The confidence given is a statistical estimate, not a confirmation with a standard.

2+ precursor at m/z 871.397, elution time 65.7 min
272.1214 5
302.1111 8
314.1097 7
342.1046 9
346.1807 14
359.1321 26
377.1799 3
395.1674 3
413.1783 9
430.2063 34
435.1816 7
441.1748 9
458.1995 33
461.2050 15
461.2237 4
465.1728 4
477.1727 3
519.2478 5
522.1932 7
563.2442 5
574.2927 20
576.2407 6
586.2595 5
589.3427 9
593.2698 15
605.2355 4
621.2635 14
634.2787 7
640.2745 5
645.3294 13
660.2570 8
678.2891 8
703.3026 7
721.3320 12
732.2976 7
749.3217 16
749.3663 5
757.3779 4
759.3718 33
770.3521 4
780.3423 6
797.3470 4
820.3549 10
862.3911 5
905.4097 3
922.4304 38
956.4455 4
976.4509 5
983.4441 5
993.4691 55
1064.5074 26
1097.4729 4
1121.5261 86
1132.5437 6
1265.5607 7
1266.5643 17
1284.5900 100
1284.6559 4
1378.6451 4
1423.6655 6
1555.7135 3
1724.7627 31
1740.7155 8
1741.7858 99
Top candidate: WDGVYGAAYNAIDGNR [99%]
Mods: none; Calculated monoisotopic mass: 1740.7856 Da; Explained intensity: 77%; Cleavages seen: 13 of 15; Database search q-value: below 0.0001; Measured neutral mass: 1740.779 Da; Residues whose order the peaks leave open: G14-R16
Ions assigned:
272.1214 5 DGV internal
302.1111 8 b2+
314.1097 7 n/a
342.1046 9 n/a
346.1807 14 y3+
359.1321 26 b3+
377.1799 3 GVYG internal
395.1674 3 n/a
413.1783 9 n/a
430.2063 34 a4+
435.1816 7 DGVY internal
441.1748 9 n/a
458.1995 33 b4+
461.2050 15 y4+
461.2237 4 n/a
465.1728 4 n/a
477.1727 3 n/a
519.2478 5 n/a
522.1932 7 n/a
563.2442 5 n/a
574.2927 20 y5+
576.2407 6 n/a
586.2595 5 n/a
589.3427 9 n/a
593.2698 15 a5+
605.2355 4 n/a
621.2635 14 b5+
634.2787 7 y12-NH3++
640.2745 5 n/a
645.3294 13 y6+
660.2570 8 n/a
678.2891 8 b6+
703.3026 7 n/a
721.3320 12 n/a
732.2976 7 n/a
749.3217 16 b7+
749.3663 5 n/a
757.3779 4 n/a
759.3718 33 y7+
770.3521 4 n/a
780.3423 6 n/a
797.3470 4 n/a
820.3549 10 b8+
862.3911 5 precursor-H2O++
905.4097 3 y8-NH3+
922.4304 38 y8+
956.4455 4 n/a
976.4509 5 y9-NH3+
983.4441 5 n/a
993.4691 55 y9+
1064.5074 26 y10+
1097.4729 4 b10+
1121.5261 86 y11+
1132.5437 6 n/a
1265.5607 7 n/a
1266.5643 17 y12-H2O+
1284.5900 100 y12+
1284.6559 4 n/a
1378.6451 4 n/a
1423.6655 6 y14-NH3+
1555.7135 3 y15+
1724.7627 31 n/a
1740.7155 8 n/a
1741.7858 99 precursor+

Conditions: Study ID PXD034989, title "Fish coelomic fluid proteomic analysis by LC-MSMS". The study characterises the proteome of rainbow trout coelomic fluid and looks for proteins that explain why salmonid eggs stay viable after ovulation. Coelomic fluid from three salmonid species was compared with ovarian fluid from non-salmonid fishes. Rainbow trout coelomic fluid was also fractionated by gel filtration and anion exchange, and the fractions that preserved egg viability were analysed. Protease used: trypsin. The instrument was timsTOF Pro.